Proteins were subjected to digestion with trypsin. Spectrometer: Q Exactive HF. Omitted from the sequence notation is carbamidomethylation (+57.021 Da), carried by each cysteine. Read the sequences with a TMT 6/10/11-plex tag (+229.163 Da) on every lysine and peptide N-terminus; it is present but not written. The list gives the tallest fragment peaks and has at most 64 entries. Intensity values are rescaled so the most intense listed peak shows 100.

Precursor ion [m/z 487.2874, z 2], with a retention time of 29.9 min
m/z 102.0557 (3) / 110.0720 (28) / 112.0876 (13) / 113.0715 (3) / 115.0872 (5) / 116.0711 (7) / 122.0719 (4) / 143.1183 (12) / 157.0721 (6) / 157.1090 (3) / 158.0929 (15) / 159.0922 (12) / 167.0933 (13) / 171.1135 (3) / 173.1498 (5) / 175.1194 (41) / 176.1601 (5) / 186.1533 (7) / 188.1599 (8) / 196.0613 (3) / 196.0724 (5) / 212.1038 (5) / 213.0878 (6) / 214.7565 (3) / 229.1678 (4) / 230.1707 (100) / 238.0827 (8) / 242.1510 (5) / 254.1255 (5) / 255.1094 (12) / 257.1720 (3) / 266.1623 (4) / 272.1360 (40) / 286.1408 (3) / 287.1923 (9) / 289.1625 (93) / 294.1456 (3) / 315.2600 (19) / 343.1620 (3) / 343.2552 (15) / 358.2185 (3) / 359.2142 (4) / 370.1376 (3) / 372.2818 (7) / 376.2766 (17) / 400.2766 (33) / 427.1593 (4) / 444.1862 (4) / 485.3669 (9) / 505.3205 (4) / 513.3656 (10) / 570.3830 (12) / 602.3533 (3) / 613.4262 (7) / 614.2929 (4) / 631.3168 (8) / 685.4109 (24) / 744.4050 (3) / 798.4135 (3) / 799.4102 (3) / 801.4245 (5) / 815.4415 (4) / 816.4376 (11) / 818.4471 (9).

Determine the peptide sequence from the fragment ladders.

The precursor at m/z 487.2874, charge 2+, has a neutral mass of 972.560 Da.

y series, reading in from the C-terminus, initial value water plus a proton (19.018):
y1 175.1194: +156.1016 = R
y2 289.1625: +114.0431 = N
y(n) 631.3168: +342.1543 = a gap, not read here
Final y -> MH+: 342.25 = L/I with the terminal +229.16

b ladder as read from the N-terminus, with a proton (1.007) as the base:
b1 343.2552: +342.2479 = L/I with the terminal +229.16
b2 400.2766: +57.0214 = G
b3 513.3656: +113.0890 = L/I
b4 570.3830: +57.0174 = G
b5 685.4109: +115.0279 = maybe D
Going from the last b ion to the whole peptide (MH+ minus water): 270.15 = a mass that would fit N + R

Putting the steps together: LGLG[gap 115.0279]NR. This is not a full sequence. Read L as L or I.

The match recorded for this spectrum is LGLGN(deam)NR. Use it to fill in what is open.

Gap 115.0279 -> N(deam) (115.027)
Whole peptide: calculated 972.556 Da, measured 972.560.

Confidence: 99%
Peaks accounted for: imm(R-NH3) (112.09), int. GL-CO (143.12), y1-H2O (157.11), y1-NH3 (158.09), int. GL (171.11), y1 (175.12), tag ion (230.17), y2-NH3 (272.14), int. LGN(deam) (286.14), y2 (289.16), a1 (315.26), int. GLGN(deam) (343.16), b1 (343.26), a2 (372.28), b2 (400.28), y4-NH3 (444.19), a3 (485.37), b3 (513.37), b4 (570.38), y6-NH3 (614.29), y6 (631.32), b5 (685.41)